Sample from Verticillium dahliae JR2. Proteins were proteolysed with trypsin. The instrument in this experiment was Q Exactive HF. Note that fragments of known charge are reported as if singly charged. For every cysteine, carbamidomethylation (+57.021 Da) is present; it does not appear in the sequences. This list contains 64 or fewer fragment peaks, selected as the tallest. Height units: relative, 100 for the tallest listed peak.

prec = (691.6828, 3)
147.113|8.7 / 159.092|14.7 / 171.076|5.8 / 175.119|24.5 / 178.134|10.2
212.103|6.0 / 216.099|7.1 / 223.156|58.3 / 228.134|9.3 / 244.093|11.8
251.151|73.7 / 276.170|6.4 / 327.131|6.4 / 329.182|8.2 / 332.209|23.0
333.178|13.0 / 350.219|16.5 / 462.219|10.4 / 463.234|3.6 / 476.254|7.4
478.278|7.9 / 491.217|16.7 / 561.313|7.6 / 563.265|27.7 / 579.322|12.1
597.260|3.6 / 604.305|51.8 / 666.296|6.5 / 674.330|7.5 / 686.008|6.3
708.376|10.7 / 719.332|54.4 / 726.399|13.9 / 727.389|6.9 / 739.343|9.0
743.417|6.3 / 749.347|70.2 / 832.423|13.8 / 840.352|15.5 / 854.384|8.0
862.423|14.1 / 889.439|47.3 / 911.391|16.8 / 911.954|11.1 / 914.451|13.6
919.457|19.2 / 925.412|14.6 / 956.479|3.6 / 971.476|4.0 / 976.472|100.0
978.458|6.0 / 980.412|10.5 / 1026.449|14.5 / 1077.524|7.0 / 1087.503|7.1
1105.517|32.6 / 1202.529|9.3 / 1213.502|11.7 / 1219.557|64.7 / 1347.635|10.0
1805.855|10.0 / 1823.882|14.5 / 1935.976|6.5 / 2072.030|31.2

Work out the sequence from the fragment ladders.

The precursor at m/z 691.6828, charge 3+, has a neutral mass of 2072.027 Da.

The y ladder begins at 19.018 (water plus a proton) and is read from the C-terminus:
y1 175.119: +156.101 = R
y? 491.217: +316.098 = a gap of unknown composition
y? 604.305: +113.088 = L/I
y? 719.332: +115.027 = D
y? 832.423: +113.091 = L/I
y? 889.439: +57.016 = G
y? 976.472: +87.033 = S
y? 1105.517: +129.045 = E
y? 1219.557: +114.040 = N
y? 1347.635: +128.078 = K
y? 1935.976: +588.341 = a gap of unknown composition
Whole peptide (MH+) minus the last y ion: 137.06 = H

b ions in order from the N-terminus, measured from a proton (1.007):
b2 251.151: +250.144 = possibly H + L/I
b3 350.219: +99.068 = V
b4 478.278: +128.059 = Q
b5 579.322: +101.044 = T
b6 726.399: +147.077 = F

b 251.151 plus y 1935.976 differs from the neutral mass plus two protons by 113.09 = L/I

These steps get as far as HLVQTFKNESGLDL(316.098 Da)R, leaving the gaps open. Mass does not tell L from I, so L stands for either.

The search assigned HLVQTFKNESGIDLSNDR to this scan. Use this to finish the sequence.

SND accounts for the 316.098 gap (calc. 316.102).
Its calculated mass is 2072.029 Da, and the precursor gives 2072.027.

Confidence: 99%
Fragment assignments: 175.119 (y1); 216.099 (int(NE-CO)); 223.156 (a2); 228.134 (int(VQ)); 244.093 (int(NE)); 251.151 (b2); 276.170 (int(FK)); 329.182 (int(VQT)); 332.209 (b3-H2O); 350.219 (b3); 476.254 (b8-NH3++); 478.278 (b4); 491.217 (y4); 561.313 (b5-H2O); 579.322 (b5); 604.305 (y5); 674.330 (y12++); 686.008 (prec-NH3+++); 708.376 (b6-H2O); 719.332 (y6); 726.399 (b6); 739.343 (y13-NH3++); 832.423 (y7); 862.423 (y15++); 889.439 (y8); 911.954 (y16++); 976.472 (y9); 1087.503 (y10-H2O); 1105.517 (y10); 1202.529 (y11-NH3); 1219.557 (y11); 1347.635 (y12); 1805.855 (y16-NH3); 1935.976 (y17)